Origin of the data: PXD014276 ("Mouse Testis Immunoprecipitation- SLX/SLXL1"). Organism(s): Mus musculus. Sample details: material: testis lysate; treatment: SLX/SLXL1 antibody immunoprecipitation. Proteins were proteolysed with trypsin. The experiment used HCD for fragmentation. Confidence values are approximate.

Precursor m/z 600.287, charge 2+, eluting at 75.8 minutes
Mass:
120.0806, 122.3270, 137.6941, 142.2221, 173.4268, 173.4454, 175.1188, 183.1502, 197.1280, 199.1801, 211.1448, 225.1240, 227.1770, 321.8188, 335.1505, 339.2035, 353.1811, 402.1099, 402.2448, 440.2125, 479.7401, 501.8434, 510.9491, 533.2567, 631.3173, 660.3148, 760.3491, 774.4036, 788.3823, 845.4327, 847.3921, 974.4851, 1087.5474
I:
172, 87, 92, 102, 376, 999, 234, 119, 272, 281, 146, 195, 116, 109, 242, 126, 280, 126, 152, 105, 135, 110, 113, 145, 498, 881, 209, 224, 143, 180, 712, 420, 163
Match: [Gln->pyro-Glu]-QLQSENDNLR [confident]
PTMs: cyclisation to pyroglutamate on the N-terminus
Formula: C48H78N16O20
Calculated mass: 1198.5578 Da
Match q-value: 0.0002
Observed mass: 1198.559 Da
Stretches of unproven order: Q1-L2, N6-D7, N8-L9
Matched peaks: 175.1188 y1, 402.2448 y3, 631.3173 y5, 760.3491 y6, 847.3921 y7, 225.1240 b2, 353.1811 b3, 440.2125 b4, 197.1280 a2